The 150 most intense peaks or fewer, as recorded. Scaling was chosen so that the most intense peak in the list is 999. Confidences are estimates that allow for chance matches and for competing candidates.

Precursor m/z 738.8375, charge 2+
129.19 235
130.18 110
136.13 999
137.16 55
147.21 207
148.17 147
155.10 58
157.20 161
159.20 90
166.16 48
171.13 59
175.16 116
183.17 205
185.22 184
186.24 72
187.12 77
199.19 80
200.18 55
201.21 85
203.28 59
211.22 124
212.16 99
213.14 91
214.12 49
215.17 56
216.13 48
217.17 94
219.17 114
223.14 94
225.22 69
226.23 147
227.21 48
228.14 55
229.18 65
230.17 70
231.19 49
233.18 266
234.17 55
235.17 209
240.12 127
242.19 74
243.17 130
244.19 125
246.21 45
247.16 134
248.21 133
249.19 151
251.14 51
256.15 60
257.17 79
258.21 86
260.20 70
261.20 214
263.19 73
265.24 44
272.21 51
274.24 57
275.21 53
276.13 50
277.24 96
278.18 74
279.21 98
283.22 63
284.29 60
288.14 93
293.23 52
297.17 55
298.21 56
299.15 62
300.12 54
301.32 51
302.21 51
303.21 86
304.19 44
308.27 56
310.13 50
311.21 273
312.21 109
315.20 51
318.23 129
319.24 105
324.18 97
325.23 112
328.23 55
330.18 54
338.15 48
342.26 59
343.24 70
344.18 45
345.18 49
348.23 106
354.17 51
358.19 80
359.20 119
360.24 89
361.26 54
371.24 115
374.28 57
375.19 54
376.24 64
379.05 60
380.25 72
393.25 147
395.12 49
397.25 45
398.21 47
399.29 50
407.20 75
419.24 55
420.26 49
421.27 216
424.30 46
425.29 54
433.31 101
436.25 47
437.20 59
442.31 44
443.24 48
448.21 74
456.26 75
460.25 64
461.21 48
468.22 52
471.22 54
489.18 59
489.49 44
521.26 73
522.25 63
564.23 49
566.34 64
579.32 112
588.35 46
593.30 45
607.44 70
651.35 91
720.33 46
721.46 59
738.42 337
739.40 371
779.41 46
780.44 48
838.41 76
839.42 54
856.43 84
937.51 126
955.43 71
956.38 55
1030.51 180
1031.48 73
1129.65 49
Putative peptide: LAYVSYESMDGNK
Estimated probability: 0.99
Modified residues: none
Chemical formula: C64H97N15O23S
Calculated mass: 1475.6602 Da
Precursor mass error: +0.1 ppm
Explained intensity: 22%
Backbone bonds with an ion: 10 of 12
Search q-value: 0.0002
Protein: sn-1-specific diacylglycerol lipase ABHD11 (414038, A0A7M7RB55)
Protein's organism: Apis mellifera
Observed mass: 1475.660 Da
Order not shown by the fragments: L1-A2, S5-Y6
What each peak is:
129.19  y1-H2O
136.13  Y immonium
147.21  y1
157.20  a2
185.22  b2
243.17  y2-H2O
261.20  y2
318.23  y3
330.18  b3-H2O
348.23  b3
433.31  y4
564.23  y5
651.35  y6
780.44  y7
1030.51  y9
1031.48  y9 isotope
1129.65  y10

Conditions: Source organism: Apis mellifera. Sample details: material: hemocytes; extract: cell-surface tryptic shaving peptides. Digestion of the proteins employed trypsin. Fragment spectra were generated by HCD and measured on Orbitrap Exploris 240. Fragments were measured at unit resolution, so match them within 0.5 m/z.